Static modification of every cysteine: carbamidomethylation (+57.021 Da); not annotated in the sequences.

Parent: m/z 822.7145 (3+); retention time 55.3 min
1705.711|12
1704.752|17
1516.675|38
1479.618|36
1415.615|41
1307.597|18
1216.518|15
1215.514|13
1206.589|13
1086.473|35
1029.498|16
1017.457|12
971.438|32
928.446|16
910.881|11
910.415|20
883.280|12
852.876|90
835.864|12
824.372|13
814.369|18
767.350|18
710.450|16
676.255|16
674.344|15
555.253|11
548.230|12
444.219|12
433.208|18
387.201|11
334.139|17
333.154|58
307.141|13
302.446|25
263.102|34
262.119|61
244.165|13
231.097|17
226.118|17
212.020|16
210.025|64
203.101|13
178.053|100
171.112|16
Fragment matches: 262.119 b2 | 307.141 y2 | 333.154 b3 | 555.253 y4 | 676.255 internal PQGDYD | 852.876 y15 2+ | 928.446 y8 | 1017.457 y18 2+ | 1029.498 y9 | 1307.597 y11 | 1479.618 y13 | 1704.752 y15
Peptide call: FNAVLTN[+0.9840]PQGDYDTSTGKFTCK as its M+1 isotope, tentative; or FN[+0.9840]AVLTNPQGDYDTSTGKFTCK as its M+1 isotope, speculative; or FN[+0.9840]AVLTN[+0.9840]PQGDYDTSTGKFTCK, speculative

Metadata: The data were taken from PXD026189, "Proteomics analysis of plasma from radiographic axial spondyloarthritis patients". The sample material stems from Homo sapiens. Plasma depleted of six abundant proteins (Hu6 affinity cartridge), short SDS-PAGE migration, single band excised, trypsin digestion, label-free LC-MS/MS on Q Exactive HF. Sample details: material: depleted plasma; treatment: adalimumab; clinical group: axial spondyloarthritis, non-responder. Digestion enzyme: trypsin. The mass spectrometer used for acquisition was Q Exactive HF.